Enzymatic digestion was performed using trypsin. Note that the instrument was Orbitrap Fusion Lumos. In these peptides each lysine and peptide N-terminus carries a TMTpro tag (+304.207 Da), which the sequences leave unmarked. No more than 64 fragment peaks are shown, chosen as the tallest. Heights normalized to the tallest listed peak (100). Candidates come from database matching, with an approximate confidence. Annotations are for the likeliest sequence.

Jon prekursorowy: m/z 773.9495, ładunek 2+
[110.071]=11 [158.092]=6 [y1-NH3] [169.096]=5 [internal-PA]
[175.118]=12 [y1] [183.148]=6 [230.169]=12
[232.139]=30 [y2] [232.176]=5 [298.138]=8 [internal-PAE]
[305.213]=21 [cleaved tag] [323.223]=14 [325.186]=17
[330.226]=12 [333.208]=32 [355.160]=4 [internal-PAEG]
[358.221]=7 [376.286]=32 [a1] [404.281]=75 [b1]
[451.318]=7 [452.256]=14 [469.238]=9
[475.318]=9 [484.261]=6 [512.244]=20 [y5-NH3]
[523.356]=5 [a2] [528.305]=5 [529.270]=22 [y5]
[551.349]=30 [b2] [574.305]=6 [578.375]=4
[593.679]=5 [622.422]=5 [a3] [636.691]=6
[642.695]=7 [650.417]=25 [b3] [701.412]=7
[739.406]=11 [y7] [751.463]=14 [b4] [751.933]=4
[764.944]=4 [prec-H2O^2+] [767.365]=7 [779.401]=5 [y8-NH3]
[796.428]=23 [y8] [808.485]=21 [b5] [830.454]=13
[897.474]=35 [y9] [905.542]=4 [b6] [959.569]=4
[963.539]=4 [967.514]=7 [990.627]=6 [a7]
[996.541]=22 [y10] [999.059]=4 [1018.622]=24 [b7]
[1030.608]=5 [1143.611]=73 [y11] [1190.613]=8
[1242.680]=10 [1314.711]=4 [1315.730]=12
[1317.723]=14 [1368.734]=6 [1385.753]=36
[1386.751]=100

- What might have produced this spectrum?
  VFVTGPLPAEGR, probability 99%